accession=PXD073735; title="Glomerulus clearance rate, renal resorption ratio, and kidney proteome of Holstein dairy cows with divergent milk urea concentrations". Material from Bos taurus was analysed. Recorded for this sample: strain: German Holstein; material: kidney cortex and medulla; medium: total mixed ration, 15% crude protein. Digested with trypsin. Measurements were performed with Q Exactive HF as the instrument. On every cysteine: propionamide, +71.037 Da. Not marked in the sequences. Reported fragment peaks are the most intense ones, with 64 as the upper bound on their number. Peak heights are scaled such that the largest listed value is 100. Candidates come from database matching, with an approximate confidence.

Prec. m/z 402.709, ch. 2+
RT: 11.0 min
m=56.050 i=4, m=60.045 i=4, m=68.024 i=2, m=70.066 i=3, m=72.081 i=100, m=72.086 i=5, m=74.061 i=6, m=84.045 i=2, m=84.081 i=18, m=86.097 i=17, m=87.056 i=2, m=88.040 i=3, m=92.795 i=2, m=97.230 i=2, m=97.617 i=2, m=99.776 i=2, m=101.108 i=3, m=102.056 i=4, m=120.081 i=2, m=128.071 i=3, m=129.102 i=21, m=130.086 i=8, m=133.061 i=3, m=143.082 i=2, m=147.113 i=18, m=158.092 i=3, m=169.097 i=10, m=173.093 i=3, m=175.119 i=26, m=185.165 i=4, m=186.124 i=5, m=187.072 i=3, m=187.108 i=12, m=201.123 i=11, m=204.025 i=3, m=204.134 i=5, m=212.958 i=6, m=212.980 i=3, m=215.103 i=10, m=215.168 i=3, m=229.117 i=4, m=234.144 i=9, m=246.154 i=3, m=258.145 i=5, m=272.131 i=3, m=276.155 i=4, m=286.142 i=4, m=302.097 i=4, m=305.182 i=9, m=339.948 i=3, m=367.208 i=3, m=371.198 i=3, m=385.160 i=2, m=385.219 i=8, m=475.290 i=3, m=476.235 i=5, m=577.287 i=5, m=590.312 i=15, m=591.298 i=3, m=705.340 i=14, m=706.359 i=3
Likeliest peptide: VDDAVASK (confidence 98%)
Share of listed intensity explained: 58%
Backbone bonds with an ion: 6 of 7
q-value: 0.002
Neutral mass: 803.403 Da
Order taken from the database: A4-V5
What each peak is: {"147.113": "y(1)", "234.144": "y(2)", "305.182": "y(3)", "475.290": "y(5)", "590.312": "y(6)", "705.340": "y(7)", "215.103": "b(2)", "129.102": "y(1)-H2O", "130.086": "y(1)-NH3", "187.108": "a(2)", "187.072": "internal DA", "258.145": "internal VAS", "286.142": "internal DAV", "302.097": "internal DDA", "60.045": "imm(S)", "72.081": "imm(V)", "84.081": "imm(K-NH3)", "88.040": "imm(D)", "101.108": "imm(K)"}